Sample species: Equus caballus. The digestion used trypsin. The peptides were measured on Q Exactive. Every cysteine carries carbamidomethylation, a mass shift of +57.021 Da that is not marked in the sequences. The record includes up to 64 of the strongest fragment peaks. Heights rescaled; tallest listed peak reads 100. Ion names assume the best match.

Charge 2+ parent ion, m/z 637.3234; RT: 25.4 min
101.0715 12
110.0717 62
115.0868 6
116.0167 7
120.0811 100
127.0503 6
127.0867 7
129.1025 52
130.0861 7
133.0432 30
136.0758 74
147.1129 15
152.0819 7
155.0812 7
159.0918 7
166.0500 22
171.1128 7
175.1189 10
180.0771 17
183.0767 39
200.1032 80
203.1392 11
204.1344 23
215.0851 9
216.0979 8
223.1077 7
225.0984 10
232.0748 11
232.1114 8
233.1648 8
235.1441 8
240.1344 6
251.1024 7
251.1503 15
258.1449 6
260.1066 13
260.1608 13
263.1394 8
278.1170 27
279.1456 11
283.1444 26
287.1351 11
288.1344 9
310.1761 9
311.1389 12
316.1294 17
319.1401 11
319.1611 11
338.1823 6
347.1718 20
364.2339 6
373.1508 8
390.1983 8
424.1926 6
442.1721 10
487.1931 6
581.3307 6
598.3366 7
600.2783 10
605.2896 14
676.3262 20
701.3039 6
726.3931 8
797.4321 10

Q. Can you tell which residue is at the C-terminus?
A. V, valine.

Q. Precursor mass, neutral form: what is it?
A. Neutral mass: 1272.632 Da; formula: (m/z − 1.00728) × 2.

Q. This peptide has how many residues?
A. Residues: 11.

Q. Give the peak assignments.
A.
m/z 278.1170: y2
m/z 701.3039: y6
m/z 200.1032: b2
m/z 347.1718: b3
m/z 797.4321: b7
m/z 260.1066: y2-H2O
m/z 183.0767: b2-NH3
m/z 287.1351: internal SQA
m/z 338.1823: internal LHS
m/z 364.2339: internal ILH
m/z 424.1926: internal HSQA
m/z 101.0715: immonium Q
m/z 110.0717: immonium H
m/z 120.0811: immonium F
m/z 133.0432: immonium C(cam)

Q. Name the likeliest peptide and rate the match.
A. AQFILHSQACV
Confidence: secure, 98%

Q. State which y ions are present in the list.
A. y2 and y6.

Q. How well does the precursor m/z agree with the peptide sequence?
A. The expected m/z is 637.3215, making the error +2.9 ppm.

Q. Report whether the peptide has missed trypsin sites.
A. Zero.